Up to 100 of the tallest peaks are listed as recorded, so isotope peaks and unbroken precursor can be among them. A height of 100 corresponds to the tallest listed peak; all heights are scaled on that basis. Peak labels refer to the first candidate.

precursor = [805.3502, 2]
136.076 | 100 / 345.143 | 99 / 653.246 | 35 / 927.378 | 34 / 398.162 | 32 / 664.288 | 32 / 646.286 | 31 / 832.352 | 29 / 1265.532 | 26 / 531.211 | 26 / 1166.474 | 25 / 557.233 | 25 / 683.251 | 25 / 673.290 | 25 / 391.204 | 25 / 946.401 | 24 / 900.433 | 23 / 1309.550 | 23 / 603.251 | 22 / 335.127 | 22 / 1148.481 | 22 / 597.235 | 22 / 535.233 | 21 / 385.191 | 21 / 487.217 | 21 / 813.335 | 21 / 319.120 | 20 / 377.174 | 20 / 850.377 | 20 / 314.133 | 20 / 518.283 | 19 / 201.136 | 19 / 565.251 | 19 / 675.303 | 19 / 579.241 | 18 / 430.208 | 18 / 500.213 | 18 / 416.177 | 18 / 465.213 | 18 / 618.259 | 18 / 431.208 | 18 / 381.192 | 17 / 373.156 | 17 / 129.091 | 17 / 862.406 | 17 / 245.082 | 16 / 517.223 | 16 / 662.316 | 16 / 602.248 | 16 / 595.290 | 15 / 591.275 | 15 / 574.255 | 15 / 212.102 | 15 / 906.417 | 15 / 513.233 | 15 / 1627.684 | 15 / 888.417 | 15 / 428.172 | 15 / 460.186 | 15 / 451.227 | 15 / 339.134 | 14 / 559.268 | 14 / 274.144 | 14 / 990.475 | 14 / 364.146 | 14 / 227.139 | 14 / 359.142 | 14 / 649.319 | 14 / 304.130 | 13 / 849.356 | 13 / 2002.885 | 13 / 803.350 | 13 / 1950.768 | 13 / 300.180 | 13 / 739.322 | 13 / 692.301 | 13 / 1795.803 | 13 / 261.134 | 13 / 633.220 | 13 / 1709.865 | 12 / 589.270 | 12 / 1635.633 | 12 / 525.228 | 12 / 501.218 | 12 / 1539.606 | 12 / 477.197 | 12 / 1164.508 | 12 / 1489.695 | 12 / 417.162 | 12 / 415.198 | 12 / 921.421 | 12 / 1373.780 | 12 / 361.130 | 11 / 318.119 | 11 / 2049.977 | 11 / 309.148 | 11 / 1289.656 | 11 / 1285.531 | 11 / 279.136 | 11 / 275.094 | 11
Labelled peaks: 345.14: y2; 946.40: y8; 364.15: b3; 664.29: b6; 850.38: b7; 1166.47: b11; 1265.53: b12; 646.29: b6-H2O; 832.35: b7-H2O; 1148.48: b11-H2O; 416.18: DQTA internal; 136.08: Imm-Y
Interpretation: TFDQTAWGDSGVYY 90%
Monoisotopic mass: 1608.6733 Da
Precursor mass error: +7.8 ppm
Intensity explained: 23%
Backbone bonds with an ion: 5 of 13
Organism: Homo sapiens
Order taken from the database: T1-D3, Q4-A6, G8-G11

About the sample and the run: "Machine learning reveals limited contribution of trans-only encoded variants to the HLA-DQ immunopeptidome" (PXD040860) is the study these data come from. Sample species: Homo sapiens. Sample conditions: run type: fraction series; strain: IHW09061; material: HLA-homozygous B lymphoblastoid cells; medium: RPMI with 15% fetal bovine serum and sodium pyruvate; extract: HLA-DQ-bound peptides (SPVL3 antibody affinity eluate); fraction: RP-HPLC fraction 23. Note that the peptides were measured with no protease digestion. Which instrument? TripleTOF 5600.